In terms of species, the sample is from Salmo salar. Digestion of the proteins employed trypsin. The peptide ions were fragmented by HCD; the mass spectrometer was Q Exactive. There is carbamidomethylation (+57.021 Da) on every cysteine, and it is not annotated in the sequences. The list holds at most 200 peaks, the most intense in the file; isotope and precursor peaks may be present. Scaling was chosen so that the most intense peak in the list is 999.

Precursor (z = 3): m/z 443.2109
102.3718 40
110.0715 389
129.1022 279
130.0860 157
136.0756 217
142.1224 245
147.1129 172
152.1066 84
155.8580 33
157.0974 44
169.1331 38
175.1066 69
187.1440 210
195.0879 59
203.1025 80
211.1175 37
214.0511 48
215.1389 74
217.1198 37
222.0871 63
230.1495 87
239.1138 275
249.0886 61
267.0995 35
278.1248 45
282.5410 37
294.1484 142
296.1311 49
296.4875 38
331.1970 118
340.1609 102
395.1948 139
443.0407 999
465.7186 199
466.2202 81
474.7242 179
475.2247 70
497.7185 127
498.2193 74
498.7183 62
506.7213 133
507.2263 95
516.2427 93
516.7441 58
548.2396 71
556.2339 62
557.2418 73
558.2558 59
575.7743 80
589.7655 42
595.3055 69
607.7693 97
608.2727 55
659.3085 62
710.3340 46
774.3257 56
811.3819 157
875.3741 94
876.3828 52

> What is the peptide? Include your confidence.
LTTHTDTYTM[Oxidation]K
Estimated confidence: 99%

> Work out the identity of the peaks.
imm. H = 110.0715 | y1-H2O+ = 129.1022 | y1-NH3+ = 130.0860 | imm. Y = 136.0756 | y1+ = 147.1129 | int TT-CO = 175.1066 | a2+ = 187.1440 | int TT = 203.1025 | int TH-CO = 211.1175 | b2+ = 215.1389 | y2-CH4SO+ = 230.1495 | int TH = 239.1138 | int TM[Oxidation] = 249.0886 | y2+ = 294.1484 | y3-CH4SO+ = 331.1970 | int TTH = 340.1609 | y3+ = 395.1948 | y8-CH4SO++ = 474.7242 | y8-CH4SO++ isotope = 475.2247 | y8-H2O++ = 497.7185 | y8-H2O++ isotope = 498.2193 | y8-H2O++ 2nd isotope = 498.7183 | y8++ = 506.7213 | y8++ isotope = 507.2263 | y9-H2O++ = 548.2396 | y9++ = 557.2418 | y4+ = 558.2558 | y10-CH4SO++ = 575.7743 | y5-CH4SO+ = 595.3055 | y10++ = 607.7693 | y10++ isotope = 608.2727 | y5+ = 659.3085 | y6-CH4SO+ = 710.3340 | y6+ = 774.3257 | y7-CH4SO+ = 811.3819 | y7+ = 875.3741 | y7+ isotope = 876.3828

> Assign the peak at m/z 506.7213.
mz=506.7213; ion=y8++; description=the last 8 residues (HTDTYTMK), charge 2+

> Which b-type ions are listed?
b2.

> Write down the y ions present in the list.
y1, y2, y3, y4, y5, y6, y7, y8, y9 and y10.